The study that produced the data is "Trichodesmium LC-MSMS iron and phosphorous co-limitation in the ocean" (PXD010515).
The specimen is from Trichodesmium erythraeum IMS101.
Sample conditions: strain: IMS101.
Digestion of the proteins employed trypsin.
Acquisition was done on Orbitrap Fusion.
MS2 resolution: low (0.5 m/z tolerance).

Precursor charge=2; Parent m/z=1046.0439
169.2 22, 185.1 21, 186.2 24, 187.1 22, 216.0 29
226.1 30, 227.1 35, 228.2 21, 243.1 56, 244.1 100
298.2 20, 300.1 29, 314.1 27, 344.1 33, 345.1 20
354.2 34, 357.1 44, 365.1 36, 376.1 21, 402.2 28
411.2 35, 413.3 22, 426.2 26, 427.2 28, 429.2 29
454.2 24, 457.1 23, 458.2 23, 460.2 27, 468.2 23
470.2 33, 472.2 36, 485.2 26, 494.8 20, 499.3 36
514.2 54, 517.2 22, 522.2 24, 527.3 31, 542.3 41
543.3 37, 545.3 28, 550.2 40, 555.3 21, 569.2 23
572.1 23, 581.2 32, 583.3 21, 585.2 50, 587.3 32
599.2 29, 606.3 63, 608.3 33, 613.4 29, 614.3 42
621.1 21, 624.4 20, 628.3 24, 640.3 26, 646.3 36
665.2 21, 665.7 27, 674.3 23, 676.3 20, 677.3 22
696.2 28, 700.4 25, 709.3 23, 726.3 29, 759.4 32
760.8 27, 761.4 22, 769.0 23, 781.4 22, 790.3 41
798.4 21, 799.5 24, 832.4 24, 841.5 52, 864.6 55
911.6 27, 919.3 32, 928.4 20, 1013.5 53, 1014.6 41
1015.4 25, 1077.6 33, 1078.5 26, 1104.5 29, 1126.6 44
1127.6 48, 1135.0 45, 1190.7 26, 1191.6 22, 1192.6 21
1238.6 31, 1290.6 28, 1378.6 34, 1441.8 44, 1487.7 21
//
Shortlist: {"GWLETSQVLATDLALQM[Oxidation]AK": "high, 99%"}
Monoisotopic mass: 2090.0718 Da
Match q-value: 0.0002
Neutral mass: 2090.073 Da
Peak assignments:
244.1: b2
606.3: y5
357.1: b3
790.3: y7
365.1: y3
1077.6: y10
587.3: b5
226.1: b2-H2O
216.0: a2
1078.5: y10 M+1
1190.7: y11
468.2: b4-H2O
458.2: a4
709.3: y13^2
569.2: b5-H2O
674.3: b6
677.3: y6
1191.6: y11 M+1